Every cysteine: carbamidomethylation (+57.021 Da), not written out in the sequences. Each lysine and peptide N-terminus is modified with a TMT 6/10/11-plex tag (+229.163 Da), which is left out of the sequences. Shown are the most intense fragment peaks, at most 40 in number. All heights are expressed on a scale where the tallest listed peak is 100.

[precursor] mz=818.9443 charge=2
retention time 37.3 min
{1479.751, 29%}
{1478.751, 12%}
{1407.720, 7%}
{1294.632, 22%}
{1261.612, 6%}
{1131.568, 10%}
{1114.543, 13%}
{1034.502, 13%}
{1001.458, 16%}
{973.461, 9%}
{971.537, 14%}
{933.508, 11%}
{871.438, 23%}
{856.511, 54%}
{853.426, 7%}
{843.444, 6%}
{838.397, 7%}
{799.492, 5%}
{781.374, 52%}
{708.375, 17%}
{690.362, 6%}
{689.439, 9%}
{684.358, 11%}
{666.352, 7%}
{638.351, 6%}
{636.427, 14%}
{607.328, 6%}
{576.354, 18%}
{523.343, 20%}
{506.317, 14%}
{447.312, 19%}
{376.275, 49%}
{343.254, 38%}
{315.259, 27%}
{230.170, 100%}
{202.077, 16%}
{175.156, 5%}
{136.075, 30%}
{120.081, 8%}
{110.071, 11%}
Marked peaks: 120.08 F immonium; 136.08 Y immonium; 230.17 tag ion; 315.26 a1+; 343.25 b1+; 376.28 y1+; 506.32 b2+; 523.34 y2+; 636.43 y3+; 638.35 a3+; 666.35 b3+; 781.37 b4+; 799.49 y4+; 838.40 b5+; 856.51 y5+; 971.54 y6+; 973.46 a6+; 1001.46 b6+; 1114.54 b7+; 1131.57 y7+; 1261.61 b8+; 1294.63 y8+
Putative peptide: IYCN[Deamidated]GYLFK - almost certain
Elemental formula: C72[13C]8H119N13[15N]2O19S
Theoretical neutral mass: 1635.8736 Da
Error: +0.2 ppm
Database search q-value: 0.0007
Measured neutral mass: 1635.874 Da

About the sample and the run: In terms of species, the sample is from Chryseobacterium sp. P567. Sample conditions: strain: WX1; material: cells; time: 24 h; medium: doxycycline degradation medium. The enzyme used for digestion was trypsin. Mass spectrometer Orbitrap Exploris 480, fragmentation HCD.